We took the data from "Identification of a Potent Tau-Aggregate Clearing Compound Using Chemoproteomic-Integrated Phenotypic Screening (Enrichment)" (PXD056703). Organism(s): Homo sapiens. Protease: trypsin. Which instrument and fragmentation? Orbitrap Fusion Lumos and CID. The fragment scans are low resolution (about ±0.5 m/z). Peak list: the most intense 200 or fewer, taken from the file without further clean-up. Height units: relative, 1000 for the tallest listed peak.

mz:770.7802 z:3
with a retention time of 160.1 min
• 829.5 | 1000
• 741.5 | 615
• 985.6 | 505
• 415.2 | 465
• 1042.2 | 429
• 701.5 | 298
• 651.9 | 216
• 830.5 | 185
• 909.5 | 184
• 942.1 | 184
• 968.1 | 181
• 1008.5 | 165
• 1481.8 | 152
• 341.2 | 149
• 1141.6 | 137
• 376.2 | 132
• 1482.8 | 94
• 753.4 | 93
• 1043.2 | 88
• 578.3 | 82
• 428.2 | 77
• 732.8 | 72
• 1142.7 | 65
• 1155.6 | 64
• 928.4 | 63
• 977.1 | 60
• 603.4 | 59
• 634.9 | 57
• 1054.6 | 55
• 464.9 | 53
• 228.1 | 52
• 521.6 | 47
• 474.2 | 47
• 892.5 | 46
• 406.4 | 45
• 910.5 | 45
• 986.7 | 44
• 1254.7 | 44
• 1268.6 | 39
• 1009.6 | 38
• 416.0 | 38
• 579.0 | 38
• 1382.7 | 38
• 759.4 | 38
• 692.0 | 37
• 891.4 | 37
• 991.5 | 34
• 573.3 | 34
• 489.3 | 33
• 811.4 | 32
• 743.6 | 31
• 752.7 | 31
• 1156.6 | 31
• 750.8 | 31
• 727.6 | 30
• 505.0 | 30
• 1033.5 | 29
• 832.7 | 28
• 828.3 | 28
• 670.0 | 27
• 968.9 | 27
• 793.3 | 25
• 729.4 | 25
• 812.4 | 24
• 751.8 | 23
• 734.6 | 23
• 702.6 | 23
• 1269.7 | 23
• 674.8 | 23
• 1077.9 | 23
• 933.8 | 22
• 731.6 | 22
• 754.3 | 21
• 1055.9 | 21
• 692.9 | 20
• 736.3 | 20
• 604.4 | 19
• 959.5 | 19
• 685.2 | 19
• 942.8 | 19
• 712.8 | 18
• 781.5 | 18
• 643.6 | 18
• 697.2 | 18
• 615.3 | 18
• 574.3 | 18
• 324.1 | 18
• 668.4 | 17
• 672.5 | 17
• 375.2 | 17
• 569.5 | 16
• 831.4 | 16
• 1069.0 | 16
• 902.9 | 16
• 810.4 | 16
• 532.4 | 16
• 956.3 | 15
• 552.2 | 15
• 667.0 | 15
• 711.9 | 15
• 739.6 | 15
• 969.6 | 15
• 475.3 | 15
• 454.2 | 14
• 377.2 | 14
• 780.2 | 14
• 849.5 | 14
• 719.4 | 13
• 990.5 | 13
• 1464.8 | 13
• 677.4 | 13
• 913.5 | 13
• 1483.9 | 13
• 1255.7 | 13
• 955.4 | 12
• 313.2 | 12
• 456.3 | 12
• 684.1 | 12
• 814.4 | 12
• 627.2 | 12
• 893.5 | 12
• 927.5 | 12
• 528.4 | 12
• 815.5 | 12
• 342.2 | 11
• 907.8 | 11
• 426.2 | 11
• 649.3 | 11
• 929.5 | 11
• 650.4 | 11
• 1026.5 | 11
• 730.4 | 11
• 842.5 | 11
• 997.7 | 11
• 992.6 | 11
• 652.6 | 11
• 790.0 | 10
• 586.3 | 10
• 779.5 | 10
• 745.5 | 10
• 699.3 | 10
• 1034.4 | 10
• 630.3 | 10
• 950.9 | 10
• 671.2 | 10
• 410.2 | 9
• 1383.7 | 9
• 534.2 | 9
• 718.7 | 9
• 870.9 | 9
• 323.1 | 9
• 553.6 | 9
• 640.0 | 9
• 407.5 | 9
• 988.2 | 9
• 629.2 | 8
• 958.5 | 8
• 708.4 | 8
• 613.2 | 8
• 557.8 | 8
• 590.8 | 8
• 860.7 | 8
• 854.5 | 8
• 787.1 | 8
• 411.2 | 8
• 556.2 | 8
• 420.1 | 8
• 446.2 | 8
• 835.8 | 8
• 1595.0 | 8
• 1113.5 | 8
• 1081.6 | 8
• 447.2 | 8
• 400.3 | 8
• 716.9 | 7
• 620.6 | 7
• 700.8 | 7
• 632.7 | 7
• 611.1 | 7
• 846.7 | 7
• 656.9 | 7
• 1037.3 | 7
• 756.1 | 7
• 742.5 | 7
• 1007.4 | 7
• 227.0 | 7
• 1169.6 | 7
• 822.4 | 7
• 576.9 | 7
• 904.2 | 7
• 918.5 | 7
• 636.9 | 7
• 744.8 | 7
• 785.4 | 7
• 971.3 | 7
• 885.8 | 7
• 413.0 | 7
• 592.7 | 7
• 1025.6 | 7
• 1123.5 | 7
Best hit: NLISPDLGVVFLNVPENLK[TMT6plex] - near certain, 99%
Formula: C104[13C]4H177N24[15N]O30
Share of listed intensity explained: 68%
Protein's organism: Homo sapiens
Neutral mass: 2309.319 Da
Marked peaks: 829.5: y5; 741.5: b14 2+; 985.6: y16 2+; 415.2: y5 2+; 1042.2: y17 2+; 701.5: y10 2+; 651.9: y9 2+; 830.5: y5 13C; 909.5: b9; 942.1: y15 2+; 968.1: b18 2+; 1008.5: b10; 1481.8: b14; 341.2: b3; 376.2: y1; 1482.8: b14 13C; 753.4: b7; 578.3: b11 2+ or y8 2+; 428.2: b4; 928.4: y6; 603.4: y3; 634.9: b12 2+; 464.9: y6 2+; 228.1: b2; 892.5: b9-NH3; 1268.6: b12; 1009.6: b10 13C; 1382.7: b13; 692.0: b13 2+; 891.4: b9-H2O; 991.5: b10-NH3; 489.3: y2; 811.4: y5-H2O; 750.8: y11 2+; 1269.7: b12 13C; 754.3: b7 13C; 604.4: y3 13C; 377.2: y1 13C; 893.5: b9-NH3 13C; 929.5: y6 13C; 992.6: b10-NH3 13C; 1383.7: b13 13C